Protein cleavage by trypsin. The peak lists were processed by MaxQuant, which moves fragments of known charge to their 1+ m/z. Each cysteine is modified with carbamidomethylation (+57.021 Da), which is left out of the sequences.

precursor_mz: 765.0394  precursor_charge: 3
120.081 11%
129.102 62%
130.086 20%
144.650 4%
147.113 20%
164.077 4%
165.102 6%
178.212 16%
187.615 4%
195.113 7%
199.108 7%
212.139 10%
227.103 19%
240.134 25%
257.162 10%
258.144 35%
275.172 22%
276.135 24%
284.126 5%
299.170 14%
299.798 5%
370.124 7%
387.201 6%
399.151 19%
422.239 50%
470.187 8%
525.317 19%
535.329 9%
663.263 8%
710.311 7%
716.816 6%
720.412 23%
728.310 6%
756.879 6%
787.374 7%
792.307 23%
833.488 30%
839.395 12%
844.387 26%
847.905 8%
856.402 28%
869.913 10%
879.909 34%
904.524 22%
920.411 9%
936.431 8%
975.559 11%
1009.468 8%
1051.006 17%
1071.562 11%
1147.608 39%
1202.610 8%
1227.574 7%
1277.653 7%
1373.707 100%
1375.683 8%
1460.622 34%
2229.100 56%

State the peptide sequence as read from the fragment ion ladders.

Precursor: m/z 765.0394; charge: 3+; neutral mass: 2292.096 Da.

The y ions, taken from the C-terminus, build up from water plus a proton (19.018):
y1 147.113: +128.095 = K
y2 275.172: +128.059 = Q
y3 422.239: +147.067 = F
y4 535.329: +113.090 = L/I
y6 720.412: +185.083 = maybe A + N, or G + Q; order not shown
y7 833.488: +113.076 = L/I
y8 904.524: +71.036 = A
y9 975.559: +71.035 = A
y11 1147.608: +172.049 = maybe D + G; order not shown
y13 1373.707: +226.099 = maybe E + P; order not shown
MH+ exceeds the last y ion by 919.40, corresponding to an open gap

With a proton (1.007) as the starting point, the b ladder from the N-terminus reads:
b2 276.135: +275.128 = maybe F + Q, or K + M(+15.99); order not shown
b? 663.263: +387.128 = an open gap
b? 792.307: +129.044 = E
b? 920.411: +128.104 = K
b? 1460.622: +540.211 = an open gap

These steps get as far as [gap 275.128][gap 387.128]EK[gap 226.099][gap 172.049]AAL[gap 185.083]LFQK, leaving the gaps open. Read L as L or I.

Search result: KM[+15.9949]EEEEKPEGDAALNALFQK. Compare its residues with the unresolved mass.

275.128 Da is KM[+15.9949], whose residues add up to 275.130.
387.128 Da is EEE, whose residues add up to 387.128.
226.099 Da is PE, whose residues add up to 226.095.
172.049 Da is GD, whose residues add up to 172.048.
185.083 Da is NA, whose residues add up to 185.080.
Calculated mass 2292.094 Da; observed 2292.096 Da.

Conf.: firm, 99%
Peak labels: {"1373.707": "y13", "129.102": "y1-H2O", "422.239": "y3", "1147.608": "y11", "258.144": "y2-NH3", "1460.622": "b13", "879.909": "b16++", "833.488": "y7", "856.402": "b7-CH4SO", "844.387": "b15++", "276.135": "b2", "720.412": "y6", "792.307": "b6", "904.524": "y8", "275.172": "y2", "147.113": "y1", "130.086": "y1-NH3", "399.151": "PEGD internal", "227.103": "PE internal", "299.170": "ALN internal", "975.559": "y9", "120.081": "imm(F)", "212.139": "b2-CH4SO", "257.162": "y2-H2O", "920.411": "b7", "535.329": "y4", "470.187": "PEGDA internal", "663.263": "b5", "936.431": "b17++", "199.108": "PE-CO internal", "728.310": "b6-CH4SO", "284.126": "PEG internal"}